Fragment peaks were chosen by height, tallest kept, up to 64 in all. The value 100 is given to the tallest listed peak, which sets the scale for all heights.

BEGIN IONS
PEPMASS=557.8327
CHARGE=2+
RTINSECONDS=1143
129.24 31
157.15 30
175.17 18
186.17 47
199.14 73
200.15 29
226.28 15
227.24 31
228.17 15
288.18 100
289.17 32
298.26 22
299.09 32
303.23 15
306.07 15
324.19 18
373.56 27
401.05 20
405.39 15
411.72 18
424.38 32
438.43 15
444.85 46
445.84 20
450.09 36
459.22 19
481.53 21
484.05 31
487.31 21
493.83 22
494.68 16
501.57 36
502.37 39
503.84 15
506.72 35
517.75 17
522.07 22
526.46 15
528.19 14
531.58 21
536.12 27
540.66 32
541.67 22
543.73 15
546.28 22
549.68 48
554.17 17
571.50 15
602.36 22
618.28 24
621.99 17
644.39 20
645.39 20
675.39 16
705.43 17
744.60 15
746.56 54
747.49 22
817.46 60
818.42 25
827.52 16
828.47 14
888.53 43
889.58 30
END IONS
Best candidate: IIAATNKDLR
Assignment confidence: confident
Chemical formula: C48H87N15O15
Theoretical neutral mass: 1113.6506 Da
Explained intensity: 37%
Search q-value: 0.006
Source protein: DNA-binding transcriptional regulator NtrC (glnG, A0A1S1P8H2)
Protein's organism: Methylorubrum extorquens
Measured neutral mass: 1113.651 Da
Order not shown by the fragments: N6-D8
Interpreted peaks: y1-H2O 157.15, y1 175.17, a2 199.14, b2 227.24, y2 288.18, b3 298.26, y8^2+ 444.85, y9^2+ 501.57, y5 645.39, y6 746.56, y6 13C 747.49, y7 817.46, y7 13C 818.42, b8 827.52, y8 888.53, y8 13C 889.58

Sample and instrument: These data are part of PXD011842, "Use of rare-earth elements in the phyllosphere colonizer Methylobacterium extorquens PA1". Sample from Methylorubrum extorquens PA1. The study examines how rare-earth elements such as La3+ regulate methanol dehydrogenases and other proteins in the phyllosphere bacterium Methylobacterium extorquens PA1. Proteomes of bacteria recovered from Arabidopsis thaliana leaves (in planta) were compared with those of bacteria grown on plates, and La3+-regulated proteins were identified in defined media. Sample details: strain: PA1; material: bacterial cells. Digestion enzyme: trypsin. Precursors were fragmented using HCD; instrument: Orbitrap Fusion. Fragments were measured at unit resolution, so match them within 0.5 m/z.